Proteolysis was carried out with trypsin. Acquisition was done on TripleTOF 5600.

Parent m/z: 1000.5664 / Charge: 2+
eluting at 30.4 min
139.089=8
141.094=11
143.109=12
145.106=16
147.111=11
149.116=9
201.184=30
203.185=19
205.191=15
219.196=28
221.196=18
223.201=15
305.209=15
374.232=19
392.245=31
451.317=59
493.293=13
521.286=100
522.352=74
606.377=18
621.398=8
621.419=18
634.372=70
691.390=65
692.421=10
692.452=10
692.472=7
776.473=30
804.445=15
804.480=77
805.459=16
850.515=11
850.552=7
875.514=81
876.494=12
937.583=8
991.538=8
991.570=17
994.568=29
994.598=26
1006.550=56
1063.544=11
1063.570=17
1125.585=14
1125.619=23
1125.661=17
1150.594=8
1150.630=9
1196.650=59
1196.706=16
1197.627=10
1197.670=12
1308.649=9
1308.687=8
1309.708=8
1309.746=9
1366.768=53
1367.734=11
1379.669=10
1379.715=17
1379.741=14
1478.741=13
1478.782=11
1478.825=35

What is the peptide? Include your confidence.
[+304.2054]-SEIGIAMGSGTAVAK[+304.2054]
Confidence in the match: very high, 99%

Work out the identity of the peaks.
451.317 (y1), 522.352 (y2), 621.419 (y3), 692.452 (y4), 850.515 (y6), 994.598 (y8), 1125.619 (y9), 1196.650 (y10), 1309.746 (y11), 1366.768 (y12), 392.245 (b1), 521.286 (b2), 634.372 (b3), 691.390 (b4), 804.480 (b5), 875.514 (b6), 1006.550 (b7), 1063.570 (b8), 1150.594 (b9), 1308.687 (b11), 1379.715 (b12), 1478.782 (b13), 776.473 (y5-NH3), 493.293 (a2), 606.377 (a3), 991.570 (precursor-H2O(2+))

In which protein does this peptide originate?
Sarcoplasmic/endoplasmic reticulum calcium ATPase 2 (ATP2A2, Q00779), residues 713 to 727.

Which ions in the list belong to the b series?
b1, b2, b3, b4, b5, b6, b7, b8, b9, b11, b12 and b13.